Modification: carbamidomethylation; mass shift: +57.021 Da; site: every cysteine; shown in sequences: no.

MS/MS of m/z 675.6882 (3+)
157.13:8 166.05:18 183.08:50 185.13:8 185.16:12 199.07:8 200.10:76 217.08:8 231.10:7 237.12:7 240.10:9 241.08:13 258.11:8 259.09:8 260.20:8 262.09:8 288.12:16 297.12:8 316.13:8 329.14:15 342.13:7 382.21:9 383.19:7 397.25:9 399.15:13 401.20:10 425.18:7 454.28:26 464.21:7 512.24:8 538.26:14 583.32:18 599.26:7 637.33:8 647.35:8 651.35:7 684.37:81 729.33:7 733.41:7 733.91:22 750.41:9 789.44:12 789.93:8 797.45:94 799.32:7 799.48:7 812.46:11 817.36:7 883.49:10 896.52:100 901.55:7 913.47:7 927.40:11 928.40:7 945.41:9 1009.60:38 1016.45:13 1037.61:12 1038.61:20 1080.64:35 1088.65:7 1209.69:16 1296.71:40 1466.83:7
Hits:
* AQEETGLSEAIVITEGHIK 0.99
Mods: none | Calculated mass: 2024.0426 Da | Precursor mass error: +0.1 ppm | From protein: Acetyl-coenzyme A carboxylase carboxyl transferase subunit beta (accD, O66754) | Residues: 92-110 | Organism: Aquifex aeolicus | Precursor neutral mass: 2024.043 Da | Order not fixed by the main ion series: A1-Q2, E4-T5, G6-L7, I18-K19
Ions assigned:
157.13 → int AI-CO
183.08 → b2-NH3
185.13 → int AI
199.07 → int SE-H2O
200.10 → b2
217.08 → int SE
231.10 → int ET
240.10 → int QE-H2O
241.08 → int EE-H2O
258.11 → int QE
259.09 → int EE
260.20 → y2
288.12 → int ETG
329.14 → b3
397.25 → y3
401.20 → int ETGL
425.18 → int TEGH
454.28 → y4
583.32 → y5
684.37 → y6
733.91 → y14++
797.45 → y7
896.52 → y8
913.47 → y17++
927.40 → b9-H2O
928.40 → b9-NH3
945.41 → b9
1009.60 → y9
1016.45 → b10
1080.64 → y10
1209.69 → y11
1296.71 → y12
1466.83 → y14

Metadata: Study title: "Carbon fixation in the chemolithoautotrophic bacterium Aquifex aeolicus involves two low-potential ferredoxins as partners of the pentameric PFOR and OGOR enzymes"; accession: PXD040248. The sample material stems from Aquifex aeolicus. The sample: strain: VF5; material: cells; medium: SME mineral medium with thiosulfate under H2/CO2; time: late exponential phase; extract: total protein extract (5% SDS), S-Trap digestion. The protease here was trypsin. How were the spectra acquired? On Q Exactive, using HCD.